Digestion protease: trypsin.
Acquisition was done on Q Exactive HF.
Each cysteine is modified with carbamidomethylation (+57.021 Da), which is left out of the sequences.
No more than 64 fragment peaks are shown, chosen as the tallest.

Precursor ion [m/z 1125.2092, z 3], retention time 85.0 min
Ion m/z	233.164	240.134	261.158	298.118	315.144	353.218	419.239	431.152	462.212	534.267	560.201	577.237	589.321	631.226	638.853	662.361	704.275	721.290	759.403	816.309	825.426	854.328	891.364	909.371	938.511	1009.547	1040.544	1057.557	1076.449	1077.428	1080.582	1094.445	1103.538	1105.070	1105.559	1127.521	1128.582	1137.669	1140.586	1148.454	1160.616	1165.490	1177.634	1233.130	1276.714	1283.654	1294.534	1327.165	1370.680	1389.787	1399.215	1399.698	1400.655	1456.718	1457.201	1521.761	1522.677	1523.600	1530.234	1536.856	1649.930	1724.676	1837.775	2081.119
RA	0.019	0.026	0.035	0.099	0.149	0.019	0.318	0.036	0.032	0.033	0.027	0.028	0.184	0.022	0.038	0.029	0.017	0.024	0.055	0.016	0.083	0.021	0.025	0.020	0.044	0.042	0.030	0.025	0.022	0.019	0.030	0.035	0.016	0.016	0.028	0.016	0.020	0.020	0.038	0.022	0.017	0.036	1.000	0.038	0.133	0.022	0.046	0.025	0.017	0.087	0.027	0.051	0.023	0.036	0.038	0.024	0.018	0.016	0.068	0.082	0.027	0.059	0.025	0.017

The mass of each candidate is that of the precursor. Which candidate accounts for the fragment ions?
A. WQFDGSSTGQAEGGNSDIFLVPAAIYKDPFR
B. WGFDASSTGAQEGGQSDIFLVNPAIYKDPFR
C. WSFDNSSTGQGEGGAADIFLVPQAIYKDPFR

A = WQFDGSSTGQAEGGNSDIFLVPAAIYKDPFR. Counting the matched b and y ions gives 33 for A, 12 for B and 6 for C.

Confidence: confident, 99%
Annotation: y3 +PFR 419.239, y4 +D 534.267, y5 +K 662.361, y6 +Y 825.426, y7 +I 938.511, y8 +A 1009.547, y9 +A 1080.582, y10 +P 1177.634, y10^2+ 589.321, y11 +V 1276.714, y11^2+ 638.853, y12 +L 1389.787, y13 +F 1536.856, y14 +I 1649.930, y19^2+ 1040.544, y20^2+ +E 1105.070, y21^2+ +A 1140.586, y23^2+ +GQ 1233.130, y24^2+ +T 1283.654, y25^2+ +S 1327.165, y26^2+ +S 1370.680, y28^2+ +DG 1456.718, y29^2+ +F 1530.234, b2 +WQ 315.144, b3 +F 462.212, b4 +D 577.237, b6 +GS 721.290, b8 +ST 909.371, b10 +GQ 1094.445, b11 +A 1165.490, b12 +E 1294.534, b17 1724.676, b18 +I 1837.775, y10-NH3 1160.616, b2-NH3 298.118, b6-NH3 704.275, b8-H2O 891.364, b10-H2O 1076.449, b10-NH3 1077.428, b11-NH3 1148.454, int IF-CO 233.164, int PAA 240.134, int IF 261.158, int PAAI 353.218